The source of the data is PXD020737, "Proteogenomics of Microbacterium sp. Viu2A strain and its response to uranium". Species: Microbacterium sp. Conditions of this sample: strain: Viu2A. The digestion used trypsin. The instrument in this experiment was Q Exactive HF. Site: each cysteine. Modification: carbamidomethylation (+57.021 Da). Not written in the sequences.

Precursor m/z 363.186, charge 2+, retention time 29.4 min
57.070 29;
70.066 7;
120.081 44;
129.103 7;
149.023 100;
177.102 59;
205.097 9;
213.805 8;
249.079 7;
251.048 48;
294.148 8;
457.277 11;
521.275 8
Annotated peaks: imm. F = 120.081; y1-H2O = 129.103; a2 = 177.102; b2 = 205.097; y2 = 294.148; y5-CH4SO = 457.277; y5 = 521.275
Sequences that fit:
#1 GFAGVM(+15.99)K - 90%
Modified residues: oxidation on M6
Explained intensity: 42%
Backbone bonds with an ion: 2 of 6
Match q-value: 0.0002
Source protein: Large ribosomal subunit protein uL3 (rplC, A0AAJ5V914)
Location: 126-132
Neutral mass: 724.357 Da
Residues whose order the peaks leave open: G1-F2, A3-V5, M6-K7